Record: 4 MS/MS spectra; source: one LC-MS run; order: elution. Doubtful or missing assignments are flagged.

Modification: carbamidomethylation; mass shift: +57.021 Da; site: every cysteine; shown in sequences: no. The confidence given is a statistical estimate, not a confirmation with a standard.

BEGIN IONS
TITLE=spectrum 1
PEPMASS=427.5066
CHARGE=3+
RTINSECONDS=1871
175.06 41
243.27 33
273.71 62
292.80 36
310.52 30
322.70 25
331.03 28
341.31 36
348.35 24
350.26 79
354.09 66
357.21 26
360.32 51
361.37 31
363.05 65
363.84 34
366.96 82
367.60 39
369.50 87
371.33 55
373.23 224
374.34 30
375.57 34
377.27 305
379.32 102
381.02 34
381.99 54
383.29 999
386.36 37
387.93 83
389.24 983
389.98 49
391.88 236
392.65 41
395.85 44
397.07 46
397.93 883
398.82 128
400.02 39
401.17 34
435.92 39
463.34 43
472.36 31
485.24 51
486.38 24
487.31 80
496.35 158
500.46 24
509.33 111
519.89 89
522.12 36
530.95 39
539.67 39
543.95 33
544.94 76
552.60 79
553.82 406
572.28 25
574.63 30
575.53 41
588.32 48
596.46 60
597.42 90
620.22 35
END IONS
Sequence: SGGGGGGGGCGGGGGVSS
Match confidence: 45%
Neutral mass: 1279.498 Da
What each peak is:
  373.23 b6
  374.34 b6 iso1
  463.34 y6
  487.31 b8

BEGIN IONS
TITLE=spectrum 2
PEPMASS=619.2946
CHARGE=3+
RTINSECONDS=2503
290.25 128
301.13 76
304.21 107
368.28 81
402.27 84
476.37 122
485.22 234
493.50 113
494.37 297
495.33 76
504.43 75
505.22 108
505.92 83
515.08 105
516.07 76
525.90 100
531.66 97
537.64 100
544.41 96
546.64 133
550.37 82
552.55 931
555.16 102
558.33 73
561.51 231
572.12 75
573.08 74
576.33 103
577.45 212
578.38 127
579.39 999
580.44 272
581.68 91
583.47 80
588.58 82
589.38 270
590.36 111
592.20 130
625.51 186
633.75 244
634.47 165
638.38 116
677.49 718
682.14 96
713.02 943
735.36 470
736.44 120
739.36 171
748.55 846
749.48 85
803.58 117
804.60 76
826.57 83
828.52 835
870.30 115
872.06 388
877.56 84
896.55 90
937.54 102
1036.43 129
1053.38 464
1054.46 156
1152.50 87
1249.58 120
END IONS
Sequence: LGCFEKIASDFGVLNDA
Match confidence: 90%
Mods: only the fixed ones | Theoretical neutral mass: 1854.8822 Da | Error: -10.9 ppm | Explained intensity: 20% | Protein's organism: Saccharomyces cerevisiae | Neutral mass: 1854.862 Da | Cleavage: one end was not made by the enzyme | Residues whose order the peaks leave open: G2-E5, I7-A8, S9-D10, F11-V13, L14-N15, D16-A17
What each peak is:
  301.13 y3-H2O
  368.28 b6 2+
  561.51 b10 2+
  625.51 y12 2+
  713.02 b13 2+
  735.36 y7 or b6
  826.57 b15 2+
  872.06 y16 2+
  937.54 y9
  1249.58 y12

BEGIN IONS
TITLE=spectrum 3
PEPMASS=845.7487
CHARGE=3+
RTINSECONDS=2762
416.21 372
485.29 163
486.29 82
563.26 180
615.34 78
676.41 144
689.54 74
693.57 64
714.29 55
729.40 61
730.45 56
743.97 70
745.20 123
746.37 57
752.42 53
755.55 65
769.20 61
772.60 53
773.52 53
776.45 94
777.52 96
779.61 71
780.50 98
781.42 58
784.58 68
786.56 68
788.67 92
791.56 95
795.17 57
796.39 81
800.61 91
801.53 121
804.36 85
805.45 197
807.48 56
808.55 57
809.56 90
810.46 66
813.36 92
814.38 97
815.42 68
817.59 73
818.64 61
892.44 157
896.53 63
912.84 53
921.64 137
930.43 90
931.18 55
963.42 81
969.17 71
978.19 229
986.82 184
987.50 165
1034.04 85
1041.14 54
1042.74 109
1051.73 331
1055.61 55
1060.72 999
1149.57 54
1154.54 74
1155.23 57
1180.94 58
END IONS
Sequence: NLSSN(deam)GKLAGTGALTGEASELM(ox)PGSR
Match confidence: 75%
Alternatives: N(deam)LSSNGKLAGTGALTGEASELM(ox)PGSR (prob. 10%)
Same sequence; the site is what is uncertain.
Protein's organism: Saccharomyces cerevisiae | Neutral mass: 2534.224 Da
What each peak is under the best match:
  416.21 y4
  563.26 y5
  676.41 y6
  805.45 y7
  892.44 y8
  921.64 b20-H2O 2+
  930.43 b20 2+
  963.42 y9
  978.19 b21-H2O 2+
  1051.73 b22-H2O 2+
  1060.72 b22 2+
  1149.57 y11

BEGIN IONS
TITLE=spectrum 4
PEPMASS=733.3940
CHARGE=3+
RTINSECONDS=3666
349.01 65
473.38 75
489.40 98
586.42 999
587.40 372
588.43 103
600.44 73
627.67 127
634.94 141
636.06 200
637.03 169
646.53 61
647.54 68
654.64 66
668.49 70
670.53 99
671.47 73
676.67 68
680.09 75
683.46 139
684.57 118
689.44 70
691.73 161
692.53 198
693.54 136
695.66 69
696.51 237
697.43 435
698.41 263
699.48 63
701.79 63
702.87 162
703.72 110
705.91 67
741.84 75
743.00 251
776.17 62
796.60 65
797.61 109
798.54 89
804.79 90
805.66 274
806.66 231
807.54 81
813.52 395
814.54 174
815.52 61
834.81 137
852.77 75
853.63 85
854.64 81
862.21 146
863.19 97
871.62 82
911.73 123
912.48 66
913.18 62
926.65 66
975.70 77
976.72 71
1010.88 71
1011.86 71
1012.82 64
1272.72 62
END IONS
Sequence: AKQSSLSSDVPGKVLDPENVK
Match confidence: 25%
Alternatives: AAELILSDQDN(deam)VLPKSKEAR (prob. 15%)
Neutral mass: 2197.160 Da
What each peak is under the best match:
  489.40 y4
  586.42 y5
  587.40 y5 iso1
  683.46 y6-H2O
  696.51 y13-H2O 2+
  796.60 y7-H2O

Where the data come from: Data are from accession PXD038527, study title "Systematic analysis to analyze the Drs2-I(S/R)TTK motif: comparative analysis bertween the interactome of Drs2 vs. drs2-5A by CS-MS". Taxonomy: Saccharomyces cerevisiae. Recorded for this sample: material: cells; treatment: DSSO crosslinking 2.5 mM; extract: GFP-Trap pull-down. The protease here was trypsin. MS/MS on LTQ Orbitrap Velos, fragmentation by CID. Expect fragment mass errors of up to 0.5 m/z.